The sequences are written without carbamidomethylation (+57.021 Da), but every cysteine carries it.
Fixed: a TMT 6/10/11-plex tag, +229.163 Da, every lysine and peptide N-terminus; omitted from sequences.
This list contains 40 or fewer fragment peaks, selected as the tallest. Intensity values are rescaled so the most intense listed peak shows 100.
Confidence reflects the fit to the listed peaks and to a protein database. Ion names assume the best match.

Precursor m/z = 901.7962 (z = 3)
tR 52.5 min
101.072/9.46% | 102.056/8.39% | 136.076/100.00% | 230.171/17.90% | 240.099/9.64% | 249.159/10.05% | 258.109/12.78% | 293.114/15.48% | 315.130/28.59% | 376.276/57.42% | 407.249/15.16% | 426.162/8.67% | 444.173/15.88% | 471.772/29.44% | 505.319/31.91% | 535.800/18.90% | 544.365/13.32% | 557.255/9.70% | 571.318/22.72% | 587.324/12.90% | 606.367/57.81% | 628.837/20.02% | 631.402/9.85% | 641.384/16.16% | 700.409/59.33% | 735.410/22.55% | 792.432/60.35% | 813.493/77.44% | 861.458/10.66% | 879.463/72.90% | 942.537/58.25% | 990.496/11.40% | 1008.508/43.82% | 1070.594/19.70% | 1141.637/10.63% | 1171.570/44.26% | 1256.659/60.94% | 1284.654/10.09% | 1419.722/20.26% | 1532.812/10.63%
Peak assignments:
| m/z | ion |
|---|---|
| 376.276 | y1 |
| 505.319 | y2 |
| 606.367 | y3 |
| 735.410 | y4 |
| 792.432 | y5 |
| 879.463 | y6 |
| 1008.508 | y7 |
| 1171.570 | y8 |
| 1284.654 | y9 |
| 587.324 | b3 |
| 700.409 | b4 |
| 813.493 | b5 |
| 942.537 | b6 |
| 1070.594 | b7 |
| 1141.637 | b8 |
| 1256.659 | b9 |
| 1419.722 | b10 |
| 1532.812 | b11 |
| 861.458 | y6-H2O |
| 990.496 | y7-H2O |
| 240.099 | internal-EQ-H2O |
| 258.109 | internal-EQ |
| 293.114 | internal-YE |
| 315.130 | internal-QAD |
| 444.173 | internal-EQAD |
| 101.072 | imm(Q) |
| 102.056 | imm(E) |
| 136.076 | imm(Y) |
| 230.171 | cleaved tag |
Proposed sequence: VEEILEQADYLYESGETEK (99%)
Elemental formula: C114[13C]8H189N23[15N]2O43; Intensity explained: 85%; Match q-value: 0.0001; Protein's organism: Rattus norvegicus; Neutral mass: 2702.367 Da; Stretches of unproven order: V1-E3

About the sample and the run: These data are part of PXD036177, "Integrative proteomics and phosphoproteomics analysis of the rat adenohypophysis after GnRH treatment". The sample comes from Rattus norvegicus. Conditions of this sample: material: adenohypophysis; multiplexed conditions: negative control and GnRH (gonadorelin) treated. Protease: trypsin. The spectra come from Q Exactive HF, and fragmentation was by HCD.